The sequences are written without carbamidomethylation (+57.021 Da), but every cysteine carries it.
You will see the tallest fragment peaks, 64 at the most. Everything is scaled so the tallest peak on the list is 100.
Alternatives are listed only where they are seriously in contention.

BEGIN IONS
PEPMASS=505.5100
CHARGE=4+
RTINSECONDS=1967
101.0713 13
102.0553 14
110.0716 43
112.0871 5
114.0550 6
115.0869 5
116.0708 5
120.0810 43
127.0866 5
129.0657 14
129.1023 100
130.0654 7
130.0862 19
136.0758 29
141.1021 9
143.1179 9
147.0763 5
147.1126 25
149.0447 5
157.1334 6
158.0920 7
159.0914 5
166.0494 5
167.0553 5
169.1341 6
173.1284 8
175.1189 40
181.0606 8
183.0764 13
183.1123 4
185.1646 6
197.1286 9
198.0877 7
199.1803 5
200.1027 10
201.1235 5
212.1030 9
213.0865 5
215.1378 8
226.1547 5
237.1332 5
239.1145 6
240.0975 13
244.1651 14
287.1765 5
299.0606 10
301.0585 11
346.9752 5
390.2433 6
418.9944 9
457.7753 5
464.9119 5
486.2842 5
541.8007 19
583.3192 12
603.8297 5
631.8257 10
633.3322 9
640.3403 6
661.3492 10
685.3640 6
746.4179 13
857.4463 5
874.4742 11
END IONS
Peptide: AQQQLEN[+0.9840]GFKQLENSKR [0.95]
Modifications: deamidation on N7
Share of listed intensity explained: 28%
Cleavages seen: 8 of 16
From protein: Cdc42-interacting protein 4 (TRIP10, Q15642)
Location: 123-139
Taxon: Homo sapiens
Neutral mass: 2018.011 Da
Residues the ladder does not order: A1-Q2, Q3-E6, G8-K10, E13-N14, S15-K16
Peaks accounted for:
Imm-Q: 101.07
Imm-E: 102.06
Imm-R-NH3: 112.09
Imm-F: 120.08
y1-NH3: 158.09
y1: 175.12
b2-NH3: 183.08
b2: 200.10
y3: 390.24
y4-H2O: 486.28
y10^2: 603.83
y5: 633.33
y11^2: 661.35
y6: 746.42
y7-NH3: 857.45
y7: 874.47

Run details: In terms of species, the sample is from Homo sapiens. The sample: strain: HUVEC (primary human umbilical vein endothelial cells); material: endothelial cells; treatment: interleukin 1-beta; extract: cytoplasmic fraction; method: Q Exactive, data-dependent acquisition, label-free. The digest was prepared with trypsin. Fragmentation technique: HCD.